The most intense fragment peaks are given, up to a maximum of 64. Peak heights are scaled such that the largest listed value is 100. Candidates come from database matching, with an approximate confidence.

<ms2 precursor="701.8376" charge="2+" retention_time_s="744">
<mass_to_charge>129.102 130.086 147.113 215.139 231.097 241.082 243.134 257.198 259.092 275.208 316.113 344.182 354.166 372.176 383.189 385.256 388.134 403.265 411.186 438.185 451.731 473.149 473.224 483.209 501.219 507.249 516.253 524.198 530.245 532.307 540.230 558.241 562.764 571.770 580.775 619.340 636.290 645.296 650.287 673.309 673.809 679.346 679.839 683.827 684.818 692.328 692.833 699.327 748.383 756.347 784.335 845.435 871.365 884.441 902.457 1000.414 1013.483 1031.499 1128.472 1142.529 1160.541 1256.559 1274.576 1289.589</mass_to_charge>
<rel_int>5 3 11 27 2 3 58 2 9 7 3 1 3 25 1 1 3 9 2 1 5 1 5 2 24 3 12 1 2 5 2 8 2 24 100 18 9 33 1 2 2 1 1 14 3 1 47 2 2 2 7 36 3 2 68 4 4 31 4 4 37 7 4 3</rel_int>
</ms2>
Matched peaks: 129.10 y1-H2O, 130.09 y1-NH3, 147.11 y1, 215.14 a2, 231.10 EE-CO internal, 241.08 EE-H2O internal, 243.13 b2, 257.20 y2-H2O, 259.09 EE internal, 275.21 y2, 316.11 EEG internal, 344.18 a3, 354.17 b3-H2O, 372.18 b3, 385.26 y3-H2O, 388.13 EEE internal, 403.27 y3, 451.73 y8++, 473.22 a4, 483.21 b4-H2O, 501.22 b4, 507.25 y9-H2O++, 516.25 y9++, 530.25 a5, 532.31 y4, 540.23 b5-H2O, 558.24 b5, 571.77 y10-H2O++, 580.78 y10++, 619.34 y5, 636.29 y11-H2O++, 645.30 y11++, 692.83 precursor-H2O++, 699.33 PESEQK internal, 748.38 y6, 784.34 b7, 845.44 y7, 871.37 b8, 884.44 y8-H2O, 902.46 y8, 1000.41 b9, 1013.48 y9-H2O, 1031.50 y9, 1128.47 b10, 1142.53 y10-H2O, 1160.54 y10, 1256.56 b11, 1289.59 y11
Ranking:
1) LEEEGPESEQKK (confident, 99%)
PTMs: none | Calculated mass: 1401.6624 Da | Order taken from the database: none

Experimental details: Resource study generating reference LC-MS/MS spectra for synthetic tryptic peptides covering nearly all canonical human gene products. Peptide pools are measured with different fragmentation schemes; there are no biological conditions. Sample conditions: run type: standard. Peptide fragmentation: HCD. The peptides are synthetic standards.